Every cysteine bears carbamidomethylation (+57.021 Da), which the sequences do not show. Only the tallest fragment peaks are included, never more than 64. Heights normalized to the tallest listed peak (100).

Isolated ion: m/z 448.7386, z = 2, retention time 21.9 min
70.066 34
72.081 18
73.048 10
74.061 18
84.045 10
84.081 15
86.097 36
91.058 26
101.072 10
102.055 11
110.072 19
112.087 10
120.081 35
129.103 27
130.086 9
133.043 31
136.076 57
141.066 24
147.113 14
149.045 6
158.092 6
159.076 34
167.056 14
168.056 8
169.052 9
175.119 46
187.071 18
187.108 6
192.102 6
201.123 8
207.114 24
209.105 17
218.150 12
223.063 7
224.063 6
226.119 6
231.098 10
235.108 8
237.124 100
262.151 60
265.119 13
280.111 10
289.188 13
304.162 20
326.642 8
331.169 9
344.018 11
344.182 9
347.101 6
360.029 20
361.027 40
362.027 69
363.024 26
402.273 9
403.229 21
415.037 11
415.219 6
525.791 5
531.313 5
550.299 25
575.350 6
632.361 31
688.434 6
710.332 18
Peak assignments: 147.113 -> y1, 218.150 -> y2, 289.188 -> y3, 402.273 -> y4, 531.313 -> y5, 632.361 -> y6, 265.119 -> b2, 129.103 -> y1-H2O, 130.086 -> y1-NH3, 201.123 -> y2-NH3, 74.061 -> a1, 237.124 -> a2, 344.182 -> internal TEL, 415.219 -> internal TELA, 84.045 -> immonium E-H2O, 84.081 -> immonium K-NH3, 86.097 -> immonium L/I, 102.055 -> immonium E, 136.076 -> immonium Y
Potential peptides:
* TYTELAAK (prob. 0.99)
Monoisotopic mass: 895.4651 Da; Mass error: -2.7 ppm; Bonds covered: 6 of 7; Organism: Frankia alni; Order not fixed by the main ion series: T1-Y2
Probably mixed in: GECFVER (2+, m/z 448.70): 175.119 -> y1, 187.071 -> b2, 304.162 -> y2, 347.101 -> b3, 403.229 -> y3, 550.299 -> y4, 710.332 -> y5

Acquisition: The sample originates from Frankia alni ACN14a. Sample conditions: strain: ACN14a. The proteins underwent trypsin digestion. The instrument used was Q Exactive.